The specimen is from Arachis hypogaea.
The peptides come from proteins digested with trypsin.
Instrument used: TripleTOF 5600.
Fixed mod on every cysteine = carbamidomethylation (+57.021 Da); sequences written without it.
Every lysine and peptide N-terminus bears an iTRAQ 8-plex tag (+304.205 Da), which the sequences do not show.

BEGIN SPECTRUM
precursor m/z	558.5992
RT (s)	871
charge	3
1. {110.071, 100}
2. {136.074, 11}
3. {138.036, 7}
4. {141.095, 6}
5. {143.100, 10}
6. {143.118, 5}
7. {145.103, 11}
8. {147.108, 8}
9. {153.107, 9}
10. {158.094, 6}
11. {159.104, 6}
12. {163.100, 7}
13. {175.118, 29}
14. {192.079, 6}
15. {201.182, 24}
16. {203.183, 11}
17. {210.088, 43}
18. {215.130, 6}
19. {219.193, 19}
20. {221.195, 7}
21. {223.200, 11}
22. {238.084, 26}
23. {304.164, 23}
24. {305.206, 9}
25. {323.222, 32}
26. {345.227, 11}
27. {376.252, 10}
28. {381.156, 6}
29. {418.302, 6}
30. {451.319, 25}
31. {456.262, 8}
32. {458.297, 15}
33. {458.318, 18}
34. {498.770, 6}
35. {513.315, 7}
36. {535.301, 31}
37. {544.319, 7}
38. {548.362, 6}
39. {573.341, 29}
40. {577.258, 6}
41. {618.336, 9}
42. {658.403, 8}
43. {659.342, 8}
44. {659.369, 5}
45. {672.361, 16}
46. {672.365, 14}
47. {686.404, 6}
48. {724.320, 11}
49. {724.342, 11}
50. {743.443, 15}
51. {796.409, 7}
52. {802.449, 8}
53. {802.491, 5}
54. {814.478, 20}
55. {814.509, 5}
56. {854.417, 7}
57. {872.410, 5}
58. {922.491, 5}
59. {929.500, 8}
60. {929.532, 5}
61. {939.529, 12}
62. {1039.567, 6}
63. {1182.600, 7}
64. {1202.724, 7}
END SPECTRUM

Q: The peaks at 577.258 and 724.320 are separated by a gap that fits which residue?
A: The residue mass of phenylalanine (F) is 147.068, which matches the gap of 147.062.

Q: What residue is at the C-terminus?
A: R (arginine).

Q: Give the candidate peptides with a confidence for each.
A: TEHMFFASDER
Probability: 0.99

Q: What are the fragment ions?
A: 110.071 [H immonium]; 158.094 [y1-NH3]; 175.118 [y1]; 304.164 [y2]; 535.301 [b2]; 577.258 [y5]; 672.361 [b3]; 724.320 [y6]

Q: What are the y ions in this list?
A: y1, y2, y5 and y6.

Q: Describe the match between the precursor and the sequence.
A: We calculate m/z 558.6013, so the error is -3.8 ppm.